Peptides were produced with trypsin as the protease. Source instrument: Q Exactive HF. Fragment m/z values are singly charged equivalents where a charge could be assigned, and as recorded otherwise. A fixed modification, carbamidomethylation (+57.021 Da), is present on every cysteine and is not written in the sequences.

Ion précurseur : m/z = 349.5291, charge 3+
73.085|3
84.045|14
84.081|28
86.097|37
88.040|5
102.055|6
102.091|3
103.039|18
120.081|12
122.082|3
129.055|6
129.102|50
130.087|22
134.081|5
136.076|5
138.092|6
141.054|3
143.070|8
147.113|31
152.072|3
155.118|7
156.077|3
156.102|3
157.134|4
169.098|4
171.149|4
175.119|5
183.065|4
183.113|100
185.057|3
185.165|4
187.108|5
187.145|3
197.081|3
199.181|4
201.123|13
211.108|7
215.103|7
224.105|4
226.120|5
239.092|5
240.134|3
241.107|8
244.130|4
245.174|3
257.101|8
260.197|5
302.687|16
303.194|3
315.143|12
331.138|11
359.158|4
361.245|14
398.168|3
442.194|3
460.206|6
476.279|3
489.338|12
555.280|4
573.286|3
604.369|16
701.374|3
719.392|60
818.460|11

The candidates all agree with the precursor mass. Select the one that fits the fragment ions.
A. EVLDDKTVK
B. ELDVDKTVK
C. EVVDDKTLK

It's C: EVVDDKTLK.

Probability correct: 99%
Fragment assignments: imm. E-H2O = 84.045; imm. K-NH3 = 84.081; imm. L/I = 86.097; imm. D = 88.040; a1+ = 102.055; y1-H2O+ = 129.102; y1-NH3+ = 130.087; y1+ = 147.113; a2+ = 201.123; b2-H2O+ = 211.108; y4++ = 245.174; y2+ = 260.197; y5++ = 302.687; internal DDK = 359.158; y3+ = 361.245; internal DDKT = 460.206; y4+ = 489.338; y5+ = 604.369; y6+ = 719.392; y7+ = 818.460